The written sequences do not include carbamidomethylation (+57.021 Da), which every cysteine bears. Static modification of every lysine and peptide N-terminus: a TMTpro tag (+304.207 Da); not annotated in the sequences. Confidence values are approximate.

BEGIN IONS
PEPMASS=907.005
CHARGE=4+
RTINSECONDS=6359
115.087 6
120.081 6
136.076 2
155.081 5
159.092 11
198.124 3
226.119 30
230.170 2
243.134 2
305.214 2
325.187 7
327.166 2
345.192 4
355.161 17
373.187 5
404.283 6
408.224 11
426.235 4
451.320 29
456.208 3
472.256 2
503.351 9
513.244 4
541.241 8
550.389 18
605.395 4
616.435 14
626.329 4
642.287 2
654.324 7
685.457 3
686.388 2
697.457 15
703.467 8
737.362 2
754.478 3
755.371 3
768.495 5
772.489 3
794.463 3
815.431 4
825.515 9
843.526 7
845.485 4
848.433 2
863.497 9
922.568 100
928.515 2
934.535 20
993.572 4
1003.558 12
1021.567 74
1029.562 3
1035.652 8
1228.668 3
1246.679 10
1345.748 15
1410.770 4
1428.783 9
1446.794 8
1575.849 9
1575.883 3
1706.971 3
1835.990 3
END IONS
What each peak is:
  451.320 y(1)
  550.389 y(2)
  697.457 y(3)
  768.495 y(4)
  825.515 y(5)
  922.568 y(6)
  1035.652 y(7)
  1575.883 y(11)
  404.283 b(1)
  503.351 b(2)
  616.435 b(3)
  703.467 b(4)
  863.497 b(5)
  934.535 b(6)
  1021.567 b(7)
  1246.679 b(9)
  1345.748 b(10)
  1446.794 b(11)
  1835.990 b(14)
  685.457 b(4)-18
  845.485 b(5)-18
  1003.558 b(7)-18
  1228.668 b(9)-18
  1428.783 b(11)-18
  1575.849 b(12)-18
  993.572 a(7)
  155.081 internal PG
  198.124 internal PQ-28
  226.119 internal PQ
  243.134 internal LE
  325.187 internal PQV
  327.166 internal TPQ
  355.161 internal PQE
  373.187 internal PGAF
  426.235 internal PQVT
  456.208 internal TPQE
  472.256 internal PGAFV
  541.241 internal PQEW
  654.324 internal PQEWL
  686.388 internal PQVTFL
  120.081 immonium F
  159.092 immonium W
  305.214 cleaved tag
Possible sequences: {"VVLSCASPQVTFLELTPQEWLPGAFVK": "high"}
Modified residues: only the fixed ones
Molecular formula: C157[13C]14H268N34[15N]4O45S
Backbone bonds with an ion: 19 of 26
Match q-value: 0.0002
Protein match: Pyridine nucleotide-disulfide oxidoreductase domain-containing protein 2 (Pyroxd2, Q68FT3)
Species: Rattus norvegicus

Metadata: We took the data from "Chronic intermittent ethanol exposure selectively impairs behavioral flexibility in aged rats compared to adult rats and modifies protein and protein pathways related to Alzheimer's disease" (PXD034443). Organism of origin: Rattus norvegicus. Sample details: material: hippocampus; time: young adult (8 weeks old at start); tmt mix: ethanol gavage and water gavage rats; fraction: 17. The proteins had been digested by trypsin. Acquired on Q Exactive HF.